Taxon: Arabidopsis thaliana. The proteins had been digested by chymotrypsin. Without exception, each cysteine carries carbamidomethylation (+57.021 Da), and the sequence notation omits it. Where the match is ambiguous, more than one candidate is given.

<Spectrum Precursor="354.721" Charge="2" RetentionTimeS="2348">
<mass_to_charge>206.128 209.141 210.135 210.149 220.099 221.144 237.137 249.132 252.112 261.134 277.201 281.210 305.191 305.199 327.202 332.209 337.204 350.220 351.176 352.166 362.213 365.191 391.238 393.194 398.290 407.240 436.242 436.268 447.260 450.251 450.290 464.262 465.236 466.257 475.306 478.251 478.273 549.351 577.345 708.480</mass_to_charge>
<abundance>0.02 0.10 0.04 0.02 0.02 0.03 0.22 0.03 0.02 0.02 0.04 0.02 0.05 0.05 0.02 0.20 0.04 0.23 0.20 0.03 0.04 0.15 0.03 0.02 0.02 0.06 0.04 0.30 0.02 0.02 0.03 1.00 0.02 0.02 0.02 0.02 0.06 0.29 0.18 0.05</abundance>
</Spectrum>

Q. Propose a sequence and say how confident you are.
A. HVIGGIL
Confidence: highly likely, 90%
Also possible: none close

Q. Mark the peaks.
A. 209.141 a2; 237.137 b2; 327.202 internal VIGG; 332.209 b3-18; 350.220 b3; 407.240 b4; 436.268 a5; 464.262 b5; 549.351 a6; 577.345 b6

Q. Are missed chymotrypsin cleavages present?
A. Missed sites: 0.